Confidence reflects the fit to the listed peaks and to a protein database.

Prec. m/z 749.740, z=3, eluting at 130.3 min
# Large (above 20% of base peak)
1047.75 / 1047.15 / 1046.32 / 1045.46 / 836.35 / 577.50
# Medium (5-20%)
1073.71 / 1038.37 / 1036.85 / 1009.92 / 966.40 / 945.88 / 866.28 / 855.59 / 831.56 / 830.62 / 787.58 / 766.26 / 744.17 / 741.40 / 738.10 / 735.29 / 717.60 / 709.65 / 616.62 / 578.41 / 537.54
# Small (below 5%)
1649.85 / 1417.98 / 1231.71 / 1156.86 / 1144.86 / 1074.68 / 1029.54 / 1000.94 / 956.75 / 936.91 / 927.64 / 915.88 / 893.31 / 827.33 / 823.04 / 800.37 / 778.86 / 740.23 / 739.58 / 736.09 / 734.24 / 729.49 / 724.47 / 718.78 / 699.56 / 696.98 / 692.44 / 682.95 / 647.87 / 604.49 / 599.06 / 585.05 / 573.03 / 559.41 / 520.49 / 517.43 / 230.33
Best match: no confident match

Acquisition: Origin (species): Mus musculus. Recorded for this sample: strain: Diversity Outbred; material: heart; mixed in run: 10 mice of ages 6, 12 and 18 months, both sexes. The protease here was trypsin. Instrument used: Orbitrap Fusion. Fragmentation used: CID. Fragment m/z values are accurate only to about 0.5.